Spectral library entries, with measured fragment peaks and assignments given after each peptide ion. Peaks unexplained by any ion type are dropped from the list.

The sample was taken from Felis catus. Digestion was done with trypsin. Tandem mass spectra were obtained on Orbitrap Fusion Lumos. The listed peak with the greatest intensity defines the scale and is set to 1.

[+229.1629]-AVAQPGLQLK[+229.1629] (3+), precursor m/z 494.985
m/z 101.0708: 0.077 "imm(Q)"
m/z 230.1697: 0.439 "whole tag"
m/z 268.1653: 0.052 "int. PGL"
m/z 376.2755: 1.000 "y1"
m/z 400.2737: 0.120 "b2"
m/z 442.7937: 0.075 "y6²⁺"
m/z 471.3126: 0.250 "b3"
m/z 489.3592: 0.466 "y2"
m/z 599.3710: 0.451 "b4"
m/z 600.3910: 0.124 "y3-NH3"
m/z 617.4176: 0.211 "y3"
m/z 753.4439: 0.171 "b6"
Confidence: high, 99%

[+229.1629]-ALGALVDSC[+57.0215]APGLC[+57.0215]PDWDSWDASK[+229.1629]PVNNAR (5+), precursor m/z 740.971
m/z 133.0428: 0.167 "imm(C(cam))"
m/z 155.0814: 0.189 "int. PG"
m/z 159.0915: 0.421 "imm(W)"
m/z 171.1123: 0.047 "int. LG"
m/z 175.1189: 0.091 "y1"
m/z 203.0665: 0.045 "int. DS"
m/z 213.0870: 0.106 "int. PD"
m/z 215.1024: 0.088 "int. VD"
m/z 230.1700: 0.174 "whole tag"
m/z 268.1653: 0.160 "int. PGL"
m/z 284.1971: 0.147 "int. ALV"
m/z 301.2074: 0.048 "b1"
m/z 428.1967: 0.187 "int. PGLC[+57.0215]"
m/z 471.3126: 0.133 "b3"
m/z 514.1922: 0.101 "int. PDWD"
m/z 514.3162: 0.072 "y7²⁺"
m/z 514.3563: 0.085 "a4"
m/z 542.3503: 0.727 "b4"
m/z 557.8303: 0.111 "y8²⁺"
m/z 593.3495: 0.450 "y9²⁺"
m/z 627.4410: 0.072 "a5"
m/z 631.3608: 0.048 "int. DASK[+229.1629]"
m/z 640.2726: 0.088 "int. PGLC[+57.0215]PD"
m/z 650.8627: 0.434 "y10²⁺"
m/z 655.4342: 1.000 "b5"
m/z 670.3630: 0.406 "y6"
m/z 735.3861: 0.045 "y11-NH3²⁺"
m/z 743.9014: 0.152 "y11²⁺"
m/z 749.6885: 0.042 "y17³⁺"
m/z 754.5024: 0.314 "b6"
m/z 778.4141: 0.051 "y12-H2O²⁺"
m/z 787.4183: 0.455 "y12²⁺"
m/z 838.7405: 0.132 "y20³⁺"
m/z 844.9310: 0.395 "y13²⁺"
m/z 869.5284: 0.215 "b7"
m/z 937.9704: 0.312 "y14²⁺"
m/z 956.5605: 0.094 "b8"
m/z 995.4843: 0.056 "y15²⁺"
m/z 1035.0024: 0.116 "y16-H2O²⁺"
m/z 1044.0101: 0.819 "y16²⁺"
m/z 1097.6309: 0.054 "y8-NH3"
m/z 1115.0233: 0.053 "y17-H2O²⁺"
m/z 1116.5913: 0.117 "b9"
m/z 1124.0280: 0.122 "y17²⁺"
m/z 1187.6278: 0.232 "b10"
m/z 1257.5969: 0.060 "y20²⁺"
m/z 1300.7073: 0.044 "y10"
Confidence: high, 99%

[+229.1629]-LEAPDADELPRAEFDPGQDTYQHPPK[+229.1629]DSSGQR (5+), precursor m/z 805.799
m/z 101.0704: 0.038 "imm(Q)"
m/z 110.0706: 0.091 "imm(H)"
m/z 136.0750: 0.078 "imm(Y)"
m/z 230.1693: 0.074 "whole tag"
m/z 283.1399: 0.037 "int. PGQ"
m/z 343.2511: 0.036 "b1"
m/z 398.1661: 0.036 "int. DPGQ"
m/z 400.8889: 0.087 "y9³⁺"
m/z 472.2957: 0.088 "b2"
m/z 534.2621: 0.125 "y5"
m/z 543.3340: 0.092 "b3"
m/z 552.3034: 0.212 "y8²⁺"
m/z 600.8295: 1.000 "y9²⁺"
m/z 660.8500: 0.046 "y10-NH3²⁺"
m/z 667.3975: 0.042 "int. PPK[+229.1629]D"
m/z 669.3583: 0.152 "y10²⁺"
m/z 709.6838: 0.163 "y17³⁺"
m/z 716.3304: 0.038 "int. PRAEFD"
m/z 733.3869: 0.057 "y11²⁺"
m/z 755.4122: 0.120 "b5"
m/z 802.1975: 0.065 "precursor-H2O⁵⁺"
m/z 802.3933: 0.084 "precursor-NH3⁵⁺"
m/z 802.5955: 0.044 "precursor-NH3⁵⁺ iso1"
m/z 814.9181: 0.056 "y12²⁺"
m/z 818.9221: 0.091 "b13²⁺"
m/z 865.4406: 0.068 "y13²⁺"
m/z 892.4537: 0.035 "b14²⁺"
m/z 922.9550: 0.082 "y14²⁺"
m/z 941.4737: 0.174 "b7"
m/z 949.9678: 0.941 "b15²⁺"
m/z 1027.0071: 0.140 "b17²⁺"
m/z 1064.0286: 0.046 "y17²⁺"
m/z 1070.5145: 0.053 "b8"
m/z 1091.0323: 0.048 "b18²⁺"
m/z 1103.5978: 0.036 "y8"
m/z 1148.5513: 0.097 "b19²⁺"
m/z 1183.6029: 0.072 "b9"
m/z 1190.0708: 0.051 "b20-H2O²⁺"
m/z 1199.0665: 0.050 "b20²⁺"
m/z 1200.6489: 0.116 "y9"
m/z 1280.6040: 0.043 "b21²⁺"
m/z 1344.6329: 0.093 "b22²⁺"
Confidence: high, 99%

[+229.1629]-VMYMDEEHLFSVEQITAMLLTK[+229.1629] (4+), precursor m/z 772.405
m/z 102.0550: 0.162 "imm(E)"
m/z 110.0709: 0.185 "imm(H)"
m/z 120.0808: 0.311 "imm(F)"
m/z 230.1700: 0.192 "whole tag"
m/z 376.2753: 0.629 "y1"
m/z 477.3239: 1.000 "y2"
m/z 590.4077: 0.684 "y3"
m/z 632.7812: 0.419 "b8²⁺"
m/z 689.3250: 0.430 "b9²⁺"
m/z 703.4888: 0.224 "y4"
m/z 762.8571: 0.334 "b10²⁺"
m/z 797.3660: 0.469 "b11-H2O²⁺"
m/z 797.8690: 0.531 "b11-H2O²⁺ iso1"
m/z 806.3678: 0.269 "b11²⁺"
m/z 806.8742: 0.403 "b11²⁺ iso1"
m/z 846.8979: 0.365 "b12-H2O²⁺"
m/z 847.4030: 0.738 "b12-H2O²⁺ iso1"
m/z 855.9056: 0.177 "b12²⁺"
m/z 920.4294: 0.508 "b13²⁺"
m/z 920.9315: 0.894 "b13²⁺ iso1"
m/z 984.4547: 0.668 "b14²⁺"
m/z 1083.0200: 0.346 "b16-NH3²⁺"
Confidence: high, 99%

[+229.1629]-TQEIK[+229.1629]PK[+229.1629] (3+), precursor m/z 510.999
m/z 101.0709: 0.033 "imm(Q)"
m/z 230.1697: 1.000 "whole tag"
m/z 331.2172: 0.147 "b1"
m/z 376.2754: 0.347 "y1"
m/z 415.7967: 0.184 "y3²⁺"
m/z 455.3191: 0.058 "y2-H2O"
m/z 459.2754: 0.060 "b2"
m/z 472.3374: 0.240 "y4²⁺"
m/z 473.3281: 0.897 "y2"
m/z 504.9964: 0.118 "precursor-H2O³⁺"
m/z 505.3176: 0.091 "precursor-NH3³⁺"
m/z 527.8526: 0.046 "y5-H2O²⁺"
m/z 529.8344: 0.555 "b5²⁺"
m/z 536.8591: 0.112 "y5²⁺"
m/z 560.3246: 0.118 "a3"
m/z 578.3565: 0.064 "b6²⁺"
m/z 588.3176: 0.284 "b3"
m/z 592.3764: 0.088 "y6-NH3²⁺"
m/z 600.8889: 0.320 "y6²⁺"
m/z 701.4056: 0.198 "b4"
m/z 830.5807: 0.091 "y3"
Confidence: high, 99%